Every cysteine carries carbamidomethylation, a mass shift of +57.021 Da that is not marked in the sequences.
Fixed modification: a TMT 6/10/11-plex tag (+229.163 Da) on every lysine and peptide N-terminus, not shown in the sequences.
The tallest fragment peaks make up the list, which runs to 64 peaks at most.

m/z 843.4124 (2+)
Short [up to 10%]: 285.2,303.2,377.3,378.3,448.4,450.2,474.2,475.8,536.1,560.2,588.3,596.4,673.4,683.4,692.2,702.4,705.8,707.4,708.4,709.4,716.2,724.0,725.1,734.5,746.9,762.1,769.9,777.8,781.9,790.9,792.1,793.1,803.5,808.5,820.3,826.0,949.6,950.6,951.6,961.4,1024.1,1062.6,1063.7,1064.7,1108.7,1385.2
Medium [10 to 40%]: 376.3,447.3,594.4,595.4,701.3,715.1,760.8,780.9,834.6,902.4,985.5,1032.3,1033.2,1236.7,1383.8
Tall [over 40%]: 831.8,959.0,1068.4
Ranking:
1) DENIPYFQFHF (confidence 99%)
Calculated mass: 1684.8088 Da
Precursor mass error: +0.8 ppm
Bond coverage: 8 of 10
Taxon: Paratrimastix pyriformis
Termini: one end was not made by the enzyme
Peaks accounted for: 303.2 [y2], 450.2 [y3], 985.5 [y7], 474.2 [b2], 588.3 [b3], 701.3 [b4], 961.4 [b6], 1108.7 [b7], 1236.7 [b8], 1383.8 [b9], 760.8 [b10^2], 285.2 [y2-18], 707.4 [y5-18], 683.4 [b4-18], 673.4 [a4], 834.6 [p-18^2], 702.4 [b4 isotope]

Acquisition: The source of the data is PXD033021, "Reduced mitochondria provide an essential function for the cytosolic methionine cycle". The sample is from Paratrimastix pyriformis. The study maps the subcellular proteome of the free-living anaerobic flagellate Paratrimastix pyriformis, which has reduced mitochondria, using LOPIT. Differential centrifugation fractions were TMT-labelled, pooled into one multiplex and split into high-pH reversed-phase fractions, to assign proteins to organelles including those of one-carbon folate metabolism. Experimental condition: material: cells; tmt channels: differential centrifugation subcellular fractions (LOPIT). Protein digestion was performed with trypsin. Recorded with CID fragmentation (instrument: Orbitrap Fusion). The fragment scans are low resolution (about ±0.5 m/z).